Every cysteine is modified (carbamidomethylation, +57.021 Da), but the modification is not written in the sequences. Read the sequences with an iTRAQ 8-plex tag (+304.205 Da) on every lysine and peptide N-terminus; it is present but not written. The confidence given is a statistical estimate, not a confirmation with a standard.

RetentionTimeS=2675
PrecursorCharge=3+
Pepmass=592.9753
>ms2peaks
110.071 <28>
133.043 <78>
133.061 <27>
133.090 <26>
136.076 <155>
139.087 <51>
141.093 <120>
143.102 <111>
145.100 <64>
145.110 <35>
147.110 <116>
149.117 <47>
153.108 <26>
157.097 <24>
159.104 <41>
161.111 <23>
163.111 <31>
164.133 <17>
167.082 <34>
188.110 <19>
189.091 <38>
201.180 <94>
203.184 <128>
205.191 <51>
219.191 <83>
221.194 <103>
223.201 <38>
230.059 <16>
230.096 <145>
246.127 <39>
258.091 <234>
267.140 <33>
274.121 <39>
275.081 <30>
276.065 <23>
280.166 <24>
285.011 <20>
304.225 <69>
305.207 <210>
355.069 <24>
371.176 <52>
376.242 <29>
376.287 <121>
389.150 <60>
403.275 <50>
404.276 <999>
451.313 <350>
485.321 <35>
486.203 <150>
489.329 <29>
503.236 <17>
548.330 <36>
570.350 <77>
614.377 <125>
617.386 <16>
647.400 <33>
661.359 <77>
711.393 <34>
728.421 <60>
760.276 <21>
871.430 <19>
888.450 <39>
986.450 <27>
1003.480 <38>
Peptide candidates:
1. VPCLDCNYK: 99%
Modifications: only the fixed ones | Formula: C63[13C]14H125N19[15N]2O22S2 | Error: -6.7 ppm | Backbone bonds with an ion: 7 of 8 | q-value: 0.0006 | Observed mass: 1775.904 Da | Residues whose order the peaks leave open: P2-C3
Annotation:
133.04  immonium C(cam)
136.08  immonium Y
230.10  int. PC-CO
246.13  int. CL-CO
258.09  int. PC
274.12  int. CL
275.08  int. CN
276.07  int. DC
376.29  a1
404.28  b1
451.31  y1
614.38  y2
661.36  b3
711.39  y3-NH3
728.42  y3
871.43  y4-NH3
888.45  y4
986.45  y5-NH3
1003.48  y5

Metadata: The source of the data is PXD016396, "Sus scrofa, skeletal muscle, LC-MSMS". Sample: Sus scrofa domesticus. Recorded for this sample: run type: fraction series; strain: Duroc x Landrace x Large White crossbred; material: longissimus dorsi skeletal muscle; multiplexed diets: control (1.31% lysine), lysine deficiency (0.83% lysine), lysine rescue, pooled reference; fraction: 14. Cleaved with trypsin. The peptide ions were fragmented by HCD; the mass spectrometer was Orbitrap Fusion.